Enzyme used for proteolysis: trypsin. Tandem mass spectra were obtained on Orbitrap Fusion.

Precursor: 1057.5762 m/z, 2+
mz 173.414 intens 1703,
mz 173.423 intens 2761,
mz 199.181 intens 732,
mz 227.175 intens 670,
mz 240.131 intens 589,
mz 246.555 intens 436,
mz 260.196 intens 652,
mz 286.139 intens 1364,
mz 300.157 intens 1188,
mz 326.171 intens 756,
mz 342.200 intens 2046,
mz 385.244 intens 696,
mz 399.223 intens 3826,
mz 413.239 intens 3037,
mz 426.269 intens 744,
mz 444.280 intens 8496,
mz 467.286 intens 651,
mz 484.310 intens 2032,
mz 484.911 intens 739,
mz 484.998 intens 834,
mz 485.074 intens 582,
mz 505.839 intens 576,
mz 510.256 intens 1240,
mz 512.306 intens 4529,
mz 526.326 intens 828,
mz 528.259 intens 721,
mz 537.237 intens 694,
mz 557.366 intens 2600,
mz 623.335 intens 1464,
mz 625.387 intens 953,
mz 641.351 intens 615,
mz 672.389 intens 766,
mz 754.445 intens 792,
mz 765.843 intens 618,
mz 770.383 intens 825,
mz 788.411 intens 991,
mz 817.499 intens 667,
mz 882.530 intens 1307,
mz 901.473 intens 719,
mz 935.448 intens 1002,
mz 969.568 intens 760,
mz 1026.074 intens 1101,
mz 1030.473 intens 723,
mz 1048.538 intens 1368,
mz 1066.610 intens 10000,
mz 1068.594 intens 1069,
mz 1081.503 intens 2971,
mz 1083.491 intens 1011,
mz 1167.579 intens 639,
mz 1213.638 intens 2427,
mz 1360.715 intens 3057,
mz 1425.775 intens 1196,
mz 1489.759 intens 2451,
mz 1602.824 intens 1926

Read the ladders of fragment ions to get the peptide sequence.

The neutral mass calculated from the precursor m/z 1057.5762 and charge 2+ is 2113.138 Da.

y series, reading in from the C-terminus, initial value water plus a proton (19.018):
y2 260.196: +241.178 = a gap consistent with K + L/I
y4 444.280: +184.084 = a gap consistent with P + S
y5 557.366: +113.086 = L/I
y6 672.389: +115.023 = D
y8 882.530: +210.141 = a gap consistent with L/I + P
y9 969.568: +87.038 = S
y10 1066.610: +97.042 = P
y11 1213.638: +147.028 = M(+15.99)
y12 1360.715: +147.077 = F
y13 1489.759: +129.044 = E
y14 1602.824: +113.065 = L/I
From: last y ion; to: whole peptide (MH+); difference: 511.32 = a gap that this step does not resolve

Start at 1.007 (a proton) and follow the b series from the N-terminus:
b2 227.175: +226.168 = a gap consistent with L/I + L/I
b3 342.200: +115.025 = D
b4 413.239: +71.039 = A
b5 512.306: +99.067 = V
b6 625.387: +113.081 = L/I
b7 754.445: +129.058 = E
b9 1048.538: +294.093 = a gap consistent with F + M(+15.99), or M + Y

Result: [gap 226.168]DAVLEFM[Oxidation]PS[gap 210.141]DL[gap 184.084][gap 241.178], incomplete where a mass is shown. Read L as L or I.

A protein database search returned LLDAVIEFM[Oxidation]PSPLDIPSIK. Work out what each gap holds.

- LL: calculated 226.168, observed 226.168
- PL: calculated 210.137, observed 210.141
- PS: calculated 184.085, observed 184.084
- IK: calculated 241.179, observed 241.178
The peptide's calculated mass is 2113.138 Da.

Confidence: near certain
Explained peaks: {"260.196": "y2", "444.280": "y4", "557.366": "y5", "672.389": "y6", "882.530": "y8", "969.568": "y9", "1066.610": "y10", "1213.638": "y11", "1360.715": "y12", "1489.759": "y13", "1602.824": "y14", "227.175": "b2", "342.200": "b3", "413.239": "b4", "512.306": "b5", "625.387": "b6", "754.445": "b7", "1048.538": "b9", "426.269": "y4-H2O", "199.181": "a2", "385.244": "a4", "484.310": "a5", "286.139": "internal-DAV", "300.157": "internal-LDA", "326.171": "internal-PLD", "399.223": "internal-LDAV", "510.256": "internal-PSPLD", "537.237": "internal-IEFM[Oxidation]", "623.335": "internal-PSPLDI"}